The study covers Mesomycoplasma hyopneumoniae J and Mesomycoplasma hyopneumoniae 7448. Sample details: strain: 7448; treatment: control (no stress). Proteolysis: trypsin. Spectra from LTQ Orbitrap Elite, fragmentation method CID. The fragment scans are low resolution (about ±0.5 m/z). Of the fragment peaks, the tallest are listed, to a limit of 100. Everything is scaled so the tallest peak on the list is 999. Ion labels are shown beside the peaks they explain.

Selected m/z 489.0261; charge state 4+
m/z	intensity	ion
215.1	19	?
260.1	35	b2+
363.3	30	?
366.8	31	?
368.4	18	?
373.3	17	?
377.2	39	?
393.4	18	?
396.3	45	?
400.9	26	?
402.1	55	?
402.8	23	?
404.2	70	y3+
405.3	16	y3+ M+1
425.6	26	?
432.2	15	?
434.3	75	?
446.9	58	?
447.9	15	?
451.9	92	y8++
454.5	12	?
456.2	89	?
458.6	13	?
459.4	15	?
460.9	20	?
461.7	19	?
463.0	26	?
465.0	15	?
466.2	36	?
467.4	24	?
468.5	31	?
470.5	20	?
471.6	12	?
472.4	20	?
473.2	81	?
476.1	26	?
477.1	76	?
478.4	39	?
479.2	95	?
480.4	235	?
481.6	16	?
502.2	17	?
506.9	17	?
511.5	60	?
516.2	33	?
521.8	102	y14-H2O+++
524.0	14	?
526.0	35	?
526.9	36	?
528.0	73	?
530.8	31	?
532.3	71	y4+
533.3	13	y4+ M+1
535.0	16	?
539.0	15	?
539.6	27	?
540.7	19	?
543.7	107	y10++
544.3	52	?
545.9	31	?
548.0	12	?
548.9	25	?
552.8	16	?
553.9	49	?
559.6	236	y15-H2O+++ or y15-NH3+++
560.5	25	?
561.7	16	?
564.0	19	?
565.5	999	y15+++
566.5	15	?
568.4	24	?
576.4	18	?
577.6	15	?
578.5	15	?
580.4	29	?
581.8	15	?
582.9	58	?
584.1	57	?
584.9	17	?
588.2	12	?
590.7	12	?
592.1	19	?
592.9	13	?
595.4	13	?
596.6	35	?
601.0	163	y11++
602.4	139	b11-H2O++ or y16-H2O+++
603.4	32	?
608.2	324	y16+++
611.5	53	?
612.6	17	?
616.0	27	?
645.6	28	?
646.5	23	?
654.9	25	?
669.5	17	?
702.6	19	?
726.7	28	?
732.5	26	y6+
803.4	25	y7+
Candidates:
* MKLENHNLAVASLKTQR: 99%
Precursor mass error: +6.5 ppm
Matched intensity: 47%
From protein: Large ribosomal subunit protein uL22 (rplV, Q4A8H6)
Neutral mass: 1952.075 Da